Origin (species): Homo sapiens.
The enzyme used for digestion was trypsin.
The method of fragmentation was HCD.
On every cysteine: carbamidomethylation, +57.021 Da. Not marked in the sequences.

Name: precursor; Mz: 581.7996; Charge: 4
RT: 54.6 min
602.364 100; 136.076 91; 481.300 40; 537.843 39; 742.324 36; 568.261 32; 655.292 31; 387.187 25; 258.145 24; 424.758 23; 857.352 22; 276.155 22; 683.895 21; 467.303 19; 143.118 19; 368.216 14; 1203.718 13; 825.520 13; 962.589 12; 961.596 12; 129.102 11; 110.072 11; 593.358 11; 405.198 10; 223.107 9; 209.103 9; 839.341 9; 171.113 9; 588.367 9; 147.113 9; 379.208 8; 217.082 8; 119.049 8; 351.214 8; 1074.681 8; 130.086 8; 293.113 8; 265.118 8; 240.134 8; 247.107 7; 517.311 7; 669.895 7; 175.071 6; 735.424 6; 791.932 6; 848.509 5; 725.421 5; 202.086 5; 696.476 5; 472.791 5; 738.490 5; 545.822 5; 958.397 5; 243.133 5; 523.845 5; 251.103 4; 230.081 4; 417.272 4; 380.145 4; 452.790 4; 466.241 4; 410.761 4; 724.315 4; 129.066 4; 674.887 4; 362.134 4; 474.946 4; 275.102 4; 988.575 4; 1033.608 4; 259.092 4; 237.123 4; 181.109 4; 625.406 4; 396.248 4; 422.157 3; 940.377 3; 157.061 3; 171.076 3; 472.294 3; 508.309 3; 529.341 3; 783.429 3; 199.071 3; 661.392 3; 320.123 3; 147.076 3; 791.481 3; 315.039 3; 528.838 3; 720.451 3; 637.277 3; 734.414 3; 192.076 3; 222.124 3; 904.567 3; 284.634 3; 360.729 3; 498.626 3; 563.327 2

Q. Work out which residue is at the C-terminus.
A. K, that is, lysine.

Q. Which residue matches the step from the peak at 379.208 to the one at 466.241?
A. Taking the difference yields 87.033, in agreement with serine (S), residue mass 87.032.

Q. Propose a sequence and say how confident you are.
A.
#1 GLAHSIRLLLEYTDSSYEEK: 99%

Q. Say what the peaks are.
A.
- immonium H, 110.072
- y1-H2O, 129.102
- y1-NH3, 130.086
- immonium Y, 136.076
- a2, 143.118
- internal SS-CO, 147.076
- y1, 147.113
- internal SS-H2O, 157.061
- b2, 171.113
- internal SS, 175.071
- internal AH-CO, 181.109
- internal TD-H2O, 199.071
- internal AH, 209.103
- internal TD, 217.082
- internal SY-CO, 223.107
- internal YT-CO, 237.123
- internal LE, 243.133
- internal YT-H2O, 247.107
- internal SY, 251.103
- y2-H2O, 258.145
- internal EE, 259.092
- internal YT, 265.118
- internal EY-H2O, 275.102
- y2, 276.155
- y4^2, 284.634
- internal EY, 293.113
- a4, 351.214
- internal YTD-H2O, 362.134
- b7^2, 368.216
- b4, 379.208
- internal YTD, 380.145
- y3-H2O, 387.187
- y3, 405.198
- internal YEE, 422.157
- b8^2, 424.758
- b5, 466.241
- b9-H2O^2, 472.294
- b9-NH3^2, 472.791
- b9^2, 481.300
- b10-H2O^2, 528.838
- b10-H2O^2+i, 529.341
- b10^2, 537.843
- y4, 568.261
- b11-H2O^2, 593.358
- b11^2, 602.364
- y5-H2O, 637.277
- y5, 655.292
- b12-H2O^2, 674.887
- b12^2, 683.895
- y6-H2O, 724.315
- b13^2, 734.414
- b7, 735.424
- y6, 742.324
- b14^2, 791.932
- y7-H2O, 839.341
- b8, 848.509
- y7, 857.352
- y8, 958.397
- b9, 961.596
- b10, 1074.681
- b11, 1203.718

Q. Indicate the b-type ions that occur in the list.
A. b2, b4, b5, b7, b8, b9, b10, b11, b12, b13 and b14.

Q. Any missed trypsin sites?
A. 1, after R7.

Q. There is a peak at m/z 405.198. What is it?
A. Ion y3 is the peak at m/z 405.198: the last 3 residues (EEK), charge 1+.

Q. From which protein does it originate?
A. Glutathione S-transferase Mu 2 (GSTM2, P28161), residues 12 to 31.